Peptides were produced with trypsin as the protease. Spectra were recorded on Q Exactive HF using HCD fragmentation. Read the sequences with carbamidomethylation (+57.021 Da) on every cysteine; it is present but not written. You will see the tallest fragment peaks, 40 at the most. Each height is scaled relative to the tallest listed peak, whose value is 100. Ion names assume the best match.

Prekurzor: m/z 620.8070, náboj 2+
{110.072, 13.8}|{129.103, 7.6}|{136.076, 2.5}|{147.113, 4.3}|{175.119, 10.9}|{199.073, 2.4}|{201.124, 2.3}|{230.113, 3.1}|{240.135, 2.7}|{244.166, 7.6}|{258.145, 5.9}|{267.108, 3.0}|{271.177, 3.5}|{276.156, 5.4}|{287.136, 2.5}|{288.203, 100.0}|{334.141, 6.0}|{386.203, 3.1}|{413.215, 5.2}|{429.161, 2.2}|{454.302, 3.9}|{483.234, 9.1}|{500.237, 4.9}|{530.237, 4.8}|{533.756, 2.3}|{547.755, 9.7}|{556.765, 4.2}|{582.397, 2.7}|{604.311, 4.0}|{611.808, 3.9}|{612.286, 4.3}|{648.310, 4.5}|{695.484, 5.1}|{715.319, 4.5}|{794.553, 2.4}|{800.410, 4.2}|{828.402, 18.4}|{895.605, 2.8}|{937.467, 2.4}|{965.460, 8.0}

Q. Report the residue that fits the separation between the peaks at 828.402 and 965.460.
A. The gap amounts to 137.058; the matching residue is histidine (H) at residue mass 137.059.

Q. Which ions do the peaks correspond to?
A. y1 +K at 147.113, y2 +E at 276.156, y3 +H at 413.215, b4 at 530.237, b6 +NA at 715.319, b7 +L at 828.402, b8 +H at 965.460, b8++ at 483.234, b9++ +E at 547.755, y1-H2O at 129.103, y2-H2O at 258.145, a7 at 800.410, a8 at 937.467, p-H2O++ at 611.808, imm(H) at 110.072

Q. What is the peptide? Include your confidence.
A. [Gln->pyro-Glu]-QRFDNALHEK
Assignment confidence: 99%
Not ruled out: none close
Likely co-fragmented peptide: ESETVLKPLPK, 2+, precursor 620.86. Ions: y2 at 244.166, y4 at 454.302, y5 at 582.397, y6 at 695.484, y7 at 794.553, y8 at 895.605